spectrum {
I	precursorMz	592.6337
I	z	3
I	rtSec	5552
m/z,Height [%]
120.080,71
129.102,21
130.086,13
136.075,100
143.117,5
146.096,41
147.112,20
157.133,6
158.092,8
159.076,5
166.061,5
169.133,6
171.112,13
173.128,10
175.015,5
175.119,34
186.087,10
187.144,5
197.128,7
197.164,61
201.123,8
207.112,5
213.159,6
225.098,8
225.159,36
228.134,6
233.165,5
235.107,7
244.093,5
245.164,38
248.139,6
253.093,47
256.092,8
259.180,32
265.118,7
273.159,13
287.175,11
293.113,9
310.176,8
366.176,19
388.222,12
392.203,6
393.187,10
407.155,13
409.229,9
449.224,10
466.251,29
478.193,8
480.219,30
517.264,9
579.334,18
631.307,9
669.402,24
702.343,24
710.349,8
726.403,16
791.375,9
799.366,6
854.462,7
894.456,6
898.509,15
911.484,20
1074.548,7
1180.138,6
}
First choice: [Delta:H(2)C(2)]-VVYENAYGQFIGPHR
ID confidence: high, 90%
Lower-ranked matches: nothing close
Modifications: an acetaldehyde adduct on the N-terminus; Precursor error: +0.1 ppm; Intensity explained: 55%; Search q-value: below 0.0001; Residues whose order the peaks leave open: V1-V2, P13-H14
Ions assigned: {"175.119": "y1", "409.229": "y3", "466.251": "y4", "579.334": "y5", "726.403": "y6", "854.462": "y7", "911.484": "y8", "1074.548": "y9", "225.159": "b2", "388.222": "b3", "517.264": "b4", "631.307": "b5", "702.343": "b6", "158.092": "y1-NH3", "392.203": "y3-NH3", "449.224": "y4-NH3", "894.456": "y8-NH3", "197.164": "a2", "143.117": "int IG-CO", "171.112": "int IG", "186.087": "int NA", "207.112": "int AY-CO", "235.107": "int AY", "244.093": "int EN", "265.118": "int YE-CO", "293.113": "int YE", "407.155": "int YEN", "478.193": "int YENA", "120.080": "immonium F", "136.075": "immonium Y"}

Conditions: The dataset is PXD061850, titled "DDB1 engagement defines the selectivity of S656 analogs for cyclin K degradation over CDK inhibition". Sampled organism(s): Homo sapiens. The enzyme used for digestion was trypsin. MS/MS on Q Exactive HF, fragmentation by HCD.